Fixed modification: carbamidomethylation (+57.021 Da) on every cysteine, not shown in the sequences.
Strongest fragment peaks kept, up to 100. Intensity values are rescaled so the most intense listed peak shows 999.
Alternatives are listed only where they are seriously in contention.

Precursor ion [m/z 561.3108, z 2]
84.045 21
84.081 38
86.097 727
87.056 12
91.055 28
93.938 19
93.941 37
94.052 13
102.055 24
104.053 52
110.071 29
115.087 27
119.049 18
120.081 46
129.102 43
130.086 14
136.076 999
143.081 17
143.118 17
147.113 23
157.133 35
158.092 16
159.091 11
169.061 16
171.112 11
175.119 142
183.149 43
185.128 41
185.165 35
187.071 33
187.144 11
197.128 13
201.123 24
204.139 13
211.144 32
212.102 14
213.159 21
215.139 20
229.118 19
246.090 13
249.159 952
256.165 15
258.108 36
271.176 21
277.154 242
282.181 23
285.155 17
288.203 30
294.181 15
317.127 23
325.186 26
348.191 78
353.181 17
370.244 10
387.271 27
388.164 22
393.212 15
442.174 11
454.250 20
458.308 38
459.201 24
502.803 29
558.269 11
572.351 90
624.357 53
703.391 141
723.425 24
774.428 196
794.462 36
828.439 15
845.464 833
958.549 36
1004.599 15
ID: YIAAMNAVLR (0.99)
Elemental formula: C50H84N14O13S | Mass error: +0.7 ppm | Explained intensity: 84% | Bonds covered: 9 of 9 | Protein: Probable butyrate kinase (buk, B5Y8N0) | Protein positions: 291-300
Annotation:
m/z 175.119: y1
m/z 288.203: y2
m/z 387.271: y3
m/z 458.308: y4
m/z 572.351: y5
m/z 703.391: y6
m/z 774.428: y7
m/z 845.464: y8
m/z 958.549: y9
m/z 277.154: b2
m/z 348.191: b3
m/z 158.092: y1-NH3
m/z 271.176: y2-NH3
m/z 370.244: y3-NH3
m/z 828.439: y8-NH3
m/z 249.159: a2
m/z 115.087: AA-CO internal
m/z 143.081: AA internal
m/z 143.118: AV-CO internal
m/z 157.133: IA-CO internal
m/z 171.112: AV internal
m/z 185.128: IA internal
m/z 185.165: VL-CO internal
m/z 213.159: VL internal
m/z 246.090: MN internal
m/z 256.165: IAA internal
m/z 285.155: NAV internal
m/z 317.127: AMN internal
m/z 388.164: AAMN internal
m/z 86.097: immonium L/I
m/z 87.056: immonium N
m/z 104.053: immonium M
m/z 136.076: immonium Y

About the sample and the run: Experimental condition: organism: SEM1b microbial consortium (Ruminiclostridium thermocellum, Coprothermobacter proteolyticus, Methanothermobacter thermautotrophicus and others); material: cells from culture; medium: spruce cellulose medium; time: 13 h. Enzymatic digestion was performed using trypsin. The peptide ions were fragmented by HCD; the mass spectrometer was Q Exactive.